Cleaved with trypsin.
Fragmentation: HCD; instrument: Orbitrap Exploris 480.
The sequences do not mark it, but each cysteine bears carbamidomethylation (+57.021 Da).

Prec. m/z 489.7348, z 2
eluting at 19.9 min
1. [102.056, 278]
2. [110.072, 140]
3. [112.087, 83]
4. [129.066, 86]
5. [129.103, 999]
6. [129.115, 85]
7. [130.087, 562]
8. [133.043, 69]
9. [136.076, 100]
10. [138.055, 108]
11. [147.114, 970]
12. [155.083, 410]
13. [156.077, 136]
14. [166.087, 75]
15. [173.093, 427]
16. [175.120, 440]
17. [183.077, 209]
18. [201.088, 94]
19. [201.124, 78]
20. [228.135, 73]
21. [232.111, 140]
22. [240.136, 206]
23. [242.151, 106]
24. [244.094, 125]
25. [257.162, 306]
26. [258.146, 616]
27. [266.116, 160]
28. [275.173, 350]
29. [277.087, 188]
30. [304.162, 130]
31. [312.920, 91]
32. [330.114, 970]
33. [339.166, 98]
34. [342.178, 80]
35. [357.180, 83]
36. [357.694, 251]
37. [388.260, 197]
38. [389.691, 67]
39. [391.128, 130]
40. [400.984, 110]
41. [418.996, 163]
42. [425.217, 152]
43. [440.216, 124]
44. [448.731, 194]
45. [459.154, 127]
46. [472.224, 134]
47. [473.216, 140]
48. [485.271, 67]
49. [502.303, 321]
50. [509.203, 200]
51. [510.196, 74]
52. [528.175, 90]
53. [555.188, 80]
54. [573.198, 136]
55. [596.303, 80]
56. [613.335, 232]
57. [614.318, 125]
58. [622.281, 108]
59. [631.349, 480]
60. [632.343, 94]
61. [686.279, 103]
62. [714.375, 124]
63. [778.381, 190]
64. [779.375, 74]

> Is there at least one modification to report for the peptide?
Yes (oxidation on M3).

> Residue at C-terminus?
That is lysine (K).

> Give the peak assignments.
102.056: a1; 129.103: y1-H2O; 130.087: y1-NH3; 147.114: y1; 173.093: a2; 183.077: b2-H2O; 201.088: b2; 228.135: internal-NI; 242.151: internal-IQ; 244.094: internal-EN; 257.162: y2-H2O; 258.146: y2-NH3; 275.173: y2; 277.087: internal-M(+15.99)E; 330.114: b3-H2O; 357.180: internal-ENI; 357.694: y6-CH4SO++; 388.260: y3; 389.691: y6++; 391.128: internal-M(+15.99)EN; 425.217: y7++; 459.154: b4-H2O; 485.271: y4-NH3; 502.303: y4; 573.198: b5-H2O; 613.335: y5-H2O; 614.318: y5-NH3; 631.349: y5; 686.279: b6-H2O; 778.381: y6

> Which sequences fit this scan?
  EAM(+15.99)ENIQK (prob. 0.99)